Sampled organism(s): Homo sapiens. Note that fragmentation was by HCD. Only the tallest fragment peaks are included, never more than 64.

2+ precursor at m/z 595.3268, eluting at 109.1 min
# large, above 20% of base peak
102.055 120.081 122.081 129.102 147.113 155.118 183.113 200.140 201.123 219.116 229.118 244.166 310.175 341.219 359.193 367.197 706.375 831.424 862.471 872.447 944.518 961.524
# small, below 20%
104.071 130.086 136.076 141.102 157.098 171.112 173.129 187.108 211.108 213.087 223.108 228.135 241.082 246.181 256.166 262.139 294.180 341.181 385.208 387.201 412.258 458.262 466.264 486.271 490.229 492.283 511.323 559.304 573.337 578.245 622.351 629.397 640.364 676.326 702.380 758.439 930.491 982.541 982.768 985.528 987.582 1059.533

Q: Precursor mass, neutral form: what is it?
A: That works out to 1188.639 Da: (m/z − 1.00728) × 2.

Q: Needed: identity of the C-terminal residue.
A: Lysine, symbol K.

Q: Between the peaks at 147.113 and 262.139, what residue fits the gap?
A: gap=115.026; residue=aspartate (D); residue mass=115.027

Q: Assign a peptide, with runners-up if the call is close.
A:
1. EVVGVFTVPDK, near certain

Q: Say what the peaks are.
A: {"a1+": 102.055, "immonium F": 120.081, "y1-H2O+": 129.102, "y1-NH3+": 130.086, "y1+": 147.113, "internal-VG": 157.098, "a2+": 201.123, "b2-H2O+": 211.108, "internal-PD": 213.087, "b2+": 229.118, "internal-VVG": 256.166, "y2+": 262.139, "b3-H2O+": 310.175, "y3-H2O+": 341.181, "y3+": 359.193, "b4-H2O+": 367.197, "b4+": 385.208, "y4+": 458.262, "b5-H2O+": 466.264, "y5+": 559.304, "y6+": 706.375, "y8+": 862.471, "y9-NH3+": 944.518, "y9+": 961.524}